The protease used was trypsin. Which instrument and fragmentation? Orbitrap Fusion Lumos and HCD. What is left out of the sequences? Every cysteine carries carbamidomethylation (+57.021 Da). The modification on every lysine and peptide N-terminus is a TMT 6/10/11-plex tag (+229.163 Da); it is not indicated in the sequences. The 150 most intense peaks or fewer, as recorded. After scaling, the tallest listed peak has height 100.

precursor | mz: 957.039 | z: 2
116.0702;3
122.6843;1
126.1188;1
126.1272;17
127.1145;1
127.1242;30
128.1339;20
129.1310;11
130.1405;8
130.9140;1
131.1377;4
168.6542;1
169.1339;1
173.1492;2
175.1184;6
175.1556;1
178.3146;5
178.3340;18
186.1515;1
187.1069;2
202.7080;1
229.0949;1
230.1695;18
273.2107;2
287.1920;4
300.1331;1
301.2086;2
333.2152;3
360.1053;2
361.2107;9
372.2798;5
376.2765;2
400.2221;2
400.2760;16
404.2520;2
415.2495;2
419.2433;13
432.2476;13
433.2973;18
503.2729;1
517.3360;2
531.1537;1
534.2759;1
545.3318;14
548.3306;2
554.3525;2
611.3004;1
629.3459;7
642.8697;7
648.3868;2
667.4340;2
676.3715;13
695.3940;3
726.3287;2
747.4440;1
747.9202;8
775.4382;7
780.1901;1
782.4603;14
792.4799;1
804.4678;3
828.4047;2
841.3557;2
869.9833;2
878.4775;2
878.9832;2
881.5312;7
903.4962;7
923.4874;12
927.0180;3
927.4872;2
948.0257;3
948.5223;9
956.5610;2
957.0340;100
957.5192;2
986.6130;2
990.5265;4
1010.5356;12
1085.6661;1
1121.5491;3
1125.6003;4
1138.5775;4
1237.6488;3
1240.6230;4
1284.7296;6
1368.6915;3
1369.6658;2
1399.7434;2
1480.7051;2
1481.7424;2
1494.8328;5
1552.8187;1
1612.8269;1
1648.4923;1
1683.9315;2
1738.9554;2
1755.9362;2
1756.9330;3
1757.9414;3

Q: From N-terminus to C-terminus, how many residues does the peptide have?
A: 12 residues long.

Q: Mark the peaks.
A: 175.1184 -> y1 +R; 419.2433 -> y3 +LM; 534.2759 -> y4 +D; 828.4047 -> y6 +FF; 1284.7296 -> y8 +KV; 642.8697 -> y8(2+); 1399.7434 -> y9 +D; 301.2086 -> b1 +A; 415.2495 -> b2 +N; 629.3459 -> b4 +VD; 986.6130 -> b5 +K; 1085.6661 -> b6 +V; 1494.8328 -> b9 +FFD; 747.9202 -> b9(2+); 804.4678 -> b10(2+) +L; 1738.9554 -> b11 +M; 869.9833 -> b11(2+); 273.2107 -> a1; 948.0257 -> precursor-H2O(2+); 948.5223 -> precursor-NH3(2+); 957.0340 -> precursor(2+); 230.1695 -> cleaved tag; 126.1188 -> reporter; 126.1272 -> reporter; 127.1242 -> reporter; 128.1339 -> reporter; 129.1310 -> reporter; 130.1405 -> reporter; 131.1377 -> reporter

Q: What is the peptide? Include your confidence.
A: ANVDKVFFDLMR
Probability correct: 0.99
Probably co-isolated: MAIMVQSPMFDGK (2+, m/z 957.01): 376.2765 -> y1; 432.2476 -> b2; 433.2973 -> y2; 545.3318 -> b3; 676.3715 -> b4; 695.3940 -> y4; 775.4382 -> b5; 903.4962 -> b6; 923.4874 -> y6; 990.5265 -> b7; 1138.5775 -> y8; 1237.6488 -> y9; 1368.6915 -> y10